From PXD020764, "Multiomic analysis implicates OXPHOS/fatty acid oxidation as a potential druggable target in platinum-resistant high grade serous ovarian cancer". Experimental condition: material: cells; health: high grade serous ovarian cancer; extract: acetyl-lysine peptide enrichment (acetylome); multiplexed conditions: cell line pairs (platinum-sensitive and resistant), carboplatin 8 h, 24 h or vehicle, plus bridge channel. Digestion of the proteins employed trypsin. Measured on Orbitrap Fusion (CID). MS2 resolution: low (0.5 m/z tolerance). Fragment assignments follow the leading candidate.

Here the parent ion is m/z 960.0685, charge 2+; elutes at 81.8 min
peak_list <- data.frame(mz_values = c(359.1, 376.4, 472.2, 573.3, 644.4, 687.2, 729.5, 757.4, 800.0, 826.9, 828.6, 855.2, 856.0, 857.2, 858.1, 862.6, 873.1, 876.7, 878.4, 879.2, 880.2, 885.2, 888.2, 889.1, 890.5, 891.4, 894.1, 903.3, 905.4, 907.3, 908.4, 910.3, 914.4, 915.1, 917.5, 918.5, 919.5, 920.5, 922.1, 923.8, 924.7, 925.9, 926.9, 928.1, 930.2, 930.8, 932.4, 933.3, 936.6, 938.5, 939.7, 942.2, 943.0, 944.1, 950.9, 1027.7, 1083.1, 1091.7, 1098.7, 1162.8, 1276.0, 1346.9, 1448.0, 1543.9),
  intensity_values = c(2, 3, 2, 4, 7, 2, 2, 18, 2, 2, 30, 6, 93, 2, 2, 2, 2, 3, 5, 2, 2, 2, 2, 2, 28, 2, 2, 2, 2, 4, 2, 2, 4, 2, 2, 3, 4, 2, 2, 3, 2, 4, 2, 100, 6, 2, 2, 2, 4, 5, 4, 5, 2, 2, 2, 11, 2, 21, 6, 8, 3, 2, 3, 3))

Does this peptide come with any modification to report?
Yes, the following: a TMT 6/10/11-plex tag on the N-terminus, oxidation on M10, acetylation on K11 and a TMT 6/10/11-plex tag on K13.

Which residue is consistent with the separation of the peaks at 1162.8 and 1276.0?
The residue mass of leucine or isoleucine (L/I) is 113.1, which matches the gap of 113.2.

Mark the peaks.
* 376.4 = y1 +K[TMT6plex]
* 1091.7 = y7
* 1162.8 = y8 +A
* 1276.0 = y9 +L
* 1448.0 = y11 +TA
* 573.3 = b3 +[TMT6plex]-EIT
* 644.4 = b4 +A
* 757.4 = b5 +L
* 828.6 = b6 +A
* 890.5 = y5-NH3
* 729.5 = a5
* 891.4 = y5-NH3 M+1

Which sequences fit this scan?
- [TMT6plex]-EITALAPSTM[Oxidation]K[Acetyl]IK[TMT6plex] [confident]